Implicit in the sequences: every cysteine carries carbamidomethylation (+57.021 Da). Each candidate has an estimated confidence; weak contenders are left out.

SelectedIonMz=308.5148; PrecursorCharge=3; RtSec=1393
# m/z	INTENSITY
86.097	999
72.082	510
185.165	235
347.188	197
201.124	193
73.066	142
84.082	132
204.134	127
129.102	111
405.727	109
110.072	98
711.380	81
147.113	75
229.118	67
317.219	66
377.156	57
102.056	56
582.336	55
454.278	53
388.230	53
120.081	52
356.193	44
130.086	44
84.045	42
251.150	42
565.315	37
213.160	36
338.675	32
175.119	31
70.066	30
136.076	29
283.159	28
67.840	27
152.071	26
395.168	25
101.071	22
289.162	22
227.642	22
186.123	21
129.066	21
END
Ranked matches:
  LVEQHLGK (0.99)
PTMs: none
Error: -1.1 ppm
Bond coverage: 7 of 7
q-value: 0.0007
Organism: Pristionchus pacificus
Observed mass: 922.523 Da
Order taken from the database: none
Assignments: 72.082 -> imm(V) | 84.045 -> imm(E-H2O) | 84.082 -> imm(K-NH3) | 86.097 -> imm(L/I) | 101.071 -> imm(Q) | 102.056 -> imm(E) | 110.072 -> imm(H) | 129.102 -> y1-H2O | 130.086 -> y1-NH3 | 147.113 -> y1 | 185.165 -> a2 | 186.123 -> y2-H2O | 201.124 -> int VE-CO | 204.134 -> y2 | 213.160 -> b2 | 227.642 -> y4²⁺ | 229.118 -> int VE | 251.150 -> int HL | 283.159 -> y5-NH3²⁺ | 317.219 -> y3 | 347.188 -> y6-H2O²⁺ | 356.193 -> y6²⁺ | 377.156 -> int EQH-H2O | 395.168 -> int EQH | 405.727 -> y7²⁺ | 454.278 -> y4 | 565.315 -> y5-NH3 | 582.336 -> y5 | 711.380 -> y6

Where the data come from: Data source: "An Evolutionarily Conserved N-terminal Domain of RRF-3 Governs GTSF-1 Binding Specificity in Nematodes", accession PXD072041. Organisms in this study: Caenorhabditis briggsae and Pristionchus pacificus. Experimental condition: material: whole animals (gravid adults); genotype: wild type; treatment: IgG control (rabbit IgG); time: adult; extract: immunoprecipitation. Cleavage enzyme: trypsin. Which instrument and fragmentation? Q Exactive Plus and HCD.